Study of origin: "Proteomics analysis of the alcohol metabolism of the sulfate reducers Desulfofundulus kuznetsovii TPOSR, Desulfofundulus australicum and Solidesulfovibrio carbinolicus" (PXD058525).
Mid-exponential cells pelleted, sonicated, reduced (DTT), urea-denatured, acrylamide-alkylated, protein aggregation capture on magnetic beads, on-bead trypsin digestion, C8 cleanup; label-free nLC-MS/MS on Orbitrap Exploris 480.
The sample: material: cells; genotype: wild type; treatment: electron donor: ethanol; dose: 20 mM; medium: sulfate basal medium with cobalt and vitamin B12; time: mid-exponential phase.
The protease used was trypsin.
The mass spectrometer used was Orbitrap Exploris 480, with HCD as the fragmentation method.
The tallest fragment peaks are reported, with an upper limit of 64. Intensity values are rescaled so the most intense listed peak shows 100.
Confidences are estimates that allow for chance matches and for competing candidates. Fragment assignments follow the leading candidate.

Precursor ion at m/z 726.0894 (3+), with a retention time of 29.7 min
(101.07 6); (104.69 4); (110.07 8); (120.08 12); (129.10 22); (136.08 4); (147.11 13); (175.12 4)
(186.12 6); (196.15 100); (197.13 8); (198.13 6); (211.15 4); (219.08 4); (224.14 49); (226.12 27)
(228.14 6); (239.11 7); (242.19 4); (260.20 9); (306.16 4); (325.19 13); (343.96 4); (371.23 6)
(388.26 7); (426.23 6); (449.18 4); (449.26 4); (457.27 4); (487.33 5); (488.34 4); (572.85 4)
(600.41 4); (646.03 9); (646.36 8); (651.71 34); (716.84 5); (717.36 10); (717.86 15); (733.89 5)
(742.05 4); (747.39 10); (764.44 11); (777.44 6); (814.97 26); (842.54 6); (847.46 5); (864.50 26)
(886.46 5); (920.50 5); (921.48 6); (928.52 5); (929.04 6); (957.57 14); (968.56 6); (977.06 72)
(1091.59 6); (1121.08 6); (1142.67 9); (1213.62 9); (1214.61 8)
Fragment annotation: none
Hits: unknown